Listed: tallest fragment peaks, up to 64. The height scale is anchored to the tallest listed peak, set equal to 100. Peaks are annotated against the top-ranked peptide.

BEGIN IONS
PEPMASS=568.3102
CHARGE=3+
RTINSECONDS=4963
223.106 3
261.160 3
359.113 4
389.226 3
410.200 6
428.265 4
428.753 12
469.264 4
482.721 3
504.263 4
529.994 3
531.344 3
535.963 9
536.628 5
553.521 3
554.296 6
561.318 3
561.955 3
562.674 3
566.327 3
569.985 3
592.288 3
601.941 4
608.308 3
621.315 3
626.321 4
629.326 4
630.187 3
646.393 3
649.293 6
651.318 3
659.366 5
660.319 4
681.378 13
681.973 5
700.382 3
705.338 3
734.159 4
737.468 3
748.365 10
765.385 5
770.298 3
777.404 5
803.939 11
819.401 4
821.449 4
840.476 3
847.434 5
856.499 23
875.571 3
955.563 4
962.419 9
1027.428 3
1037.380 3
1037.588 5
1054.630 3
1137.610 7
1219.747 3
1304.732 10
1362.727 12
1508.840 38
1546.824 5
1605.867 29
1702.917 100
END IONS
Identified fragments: 428.753 = y7^2, 535.963 = y14^3, 649.293 = b6, 681.378 = y12^2, 748.365 = b7, 847.434 = b8, 856.499 = y7, 955.563 = y8, 1054.630 = y9, 1304.732 = y11, 1605.867 = y14, 1702.917 = prec
Top candidate: PPFGSYVVPITVRDR
Confidence in the match: 99%
Also possible: none close
Modifications: none
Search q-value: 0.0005
Observed mass: 1701.909 Da

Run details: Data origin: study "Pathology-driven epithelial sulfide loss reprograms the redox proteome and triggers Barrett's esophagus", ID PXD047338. The material is from Homo sapiens. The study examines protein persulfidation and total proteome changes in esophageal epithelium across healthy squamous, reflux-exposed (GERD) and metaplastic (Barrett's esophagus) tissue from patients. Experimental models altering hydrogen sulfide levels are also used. Sample details: material: esophageal biopsy. The digest was prepared with trypsin. Spectra were acquired on timsTOF Pro 2.